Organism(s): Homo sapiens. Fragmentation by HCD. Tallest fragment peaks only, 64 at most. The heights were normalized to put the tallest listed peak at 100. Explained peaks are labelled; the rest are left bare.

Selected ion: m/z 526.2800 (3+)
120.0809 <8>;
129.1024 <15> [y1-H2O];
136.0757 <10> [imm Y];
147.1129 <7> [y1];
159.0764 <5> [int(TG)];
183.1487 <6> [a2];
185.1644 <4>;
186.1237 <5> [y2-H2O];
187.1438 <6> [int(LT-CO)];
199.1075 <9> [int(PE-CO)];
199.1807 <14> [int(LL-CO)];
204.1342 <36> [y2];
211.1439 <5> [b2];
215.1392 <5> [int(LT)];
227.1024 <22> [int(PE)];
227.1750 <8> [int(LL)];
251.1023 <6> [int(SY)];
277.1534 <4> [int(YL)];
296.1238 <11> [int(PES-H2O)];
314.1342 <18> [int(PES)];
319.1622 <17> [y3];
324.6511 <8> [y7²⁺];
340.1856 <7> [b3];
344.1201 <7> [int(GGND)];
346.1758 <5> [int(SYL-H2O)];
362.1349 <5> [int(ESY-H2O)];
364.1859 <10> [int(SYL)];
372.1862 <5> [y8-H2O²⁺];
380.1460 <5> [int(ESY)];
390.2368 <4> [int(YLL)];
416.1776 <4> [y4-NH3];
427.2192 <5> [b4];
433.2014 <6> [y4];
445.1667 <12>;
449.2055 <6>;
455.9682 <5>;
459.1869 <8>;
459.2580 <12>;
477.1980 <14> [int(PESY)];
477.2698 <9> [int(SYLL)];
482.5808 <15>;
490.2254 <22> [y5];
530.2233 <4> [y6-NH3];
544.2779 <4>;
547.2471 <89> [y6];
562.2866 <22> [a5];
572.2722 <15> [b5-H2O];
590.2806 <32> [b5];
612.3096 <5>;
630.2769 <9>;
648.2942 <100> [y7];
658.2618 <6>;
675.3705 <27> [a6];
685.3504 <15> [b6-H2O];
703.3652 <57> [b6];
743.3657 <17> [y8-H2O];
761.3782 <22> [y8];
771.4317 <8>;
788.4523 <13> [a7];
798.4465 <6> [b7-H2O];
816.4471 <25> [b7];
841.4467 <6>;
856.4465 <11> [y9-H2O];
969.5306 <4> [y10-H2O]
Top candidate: LPESYLLLTGGNDGK
Match confidence: near certain
Elemental formula: C70H113N17O24
Share of listed intensity explained: 88%
Bond coverage: 13 of 14
Residues the ladder does not order: L1-P2